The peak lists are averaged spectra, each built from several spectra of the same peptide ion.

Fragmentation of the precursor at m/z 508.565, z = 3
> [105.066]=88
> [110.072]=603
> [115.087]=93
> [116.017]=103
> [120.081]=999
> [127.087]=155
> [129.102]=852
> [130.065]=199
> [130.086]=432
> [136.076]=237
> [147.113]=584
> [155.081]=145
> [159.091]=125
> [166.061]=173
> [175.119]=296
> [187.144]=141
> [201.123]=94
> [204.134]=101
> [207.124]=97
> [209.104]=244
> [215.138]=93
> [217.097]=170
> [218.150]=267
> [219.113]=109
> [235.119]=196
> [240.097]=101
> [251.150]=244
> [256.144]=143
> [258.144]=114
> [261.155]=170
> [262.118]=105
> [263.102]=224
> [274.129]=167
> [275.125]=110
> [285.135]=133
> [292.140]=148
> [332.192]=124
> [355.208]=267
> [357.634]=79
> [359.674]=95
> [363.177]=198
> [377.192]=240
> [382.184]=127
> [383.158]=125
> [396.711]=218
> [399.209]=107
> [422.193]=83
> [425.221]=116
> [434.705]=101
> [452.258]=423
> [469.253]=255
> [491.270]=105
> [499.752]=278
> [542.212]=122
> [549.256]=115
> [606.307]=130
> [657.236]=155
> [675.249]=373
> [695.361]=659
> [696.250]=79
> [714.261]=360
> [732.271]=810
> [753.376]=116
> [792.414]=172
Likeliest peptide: EGRGC(+57.02)DGPWGPHAK, probability 99%
Mods: carbamidomethylation on C5 | Elemental formula: C64H94N22O20S | Calculated mass: 1522.6735 Da | Share of listed intensity explained: 56% | Bond coverage: 7 of 13 | Source protein: Succinate dehydrogenase flavoprotein subunit (sdhA, P0AC41) | Taxon: Escherichia coli | Residues whose order the peaks leave open: E1-D6, W9-G10
Assignments: 129.102 -> y1-H2O, 732.271 -> b7, 695.361 -> y6, 110.072 -> immonium H, 147.113 -> y1, 130.086 -> y1-NH3, 452.258 -> y4, 675.249 -> b6, 714.261 -> b7-H2O, 218.150 -> y2, 355.208 -> y3, 209.104 -> HA internal, 396.711 -> y7++, 363.177 -> GPHA internal, 235.119 -> PH internal, 792.414 -> y7, 657.236 -> b6-H2O, 127.087 -> GP-CO internal, 292.140 -> GPH internal, 155.081 -> GP internal, 382.184 -> b4-H2O, 159.091 -> immonium W, 542.212 -> b5-H2O, 425.221 -> y8++, 207.124 -> PH-CO internal, 201.123 -> y2-NH3, 357.634 -> b7-H2O++

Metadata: The analysed material came from Escherichia coli. Ions fragmented via HCD.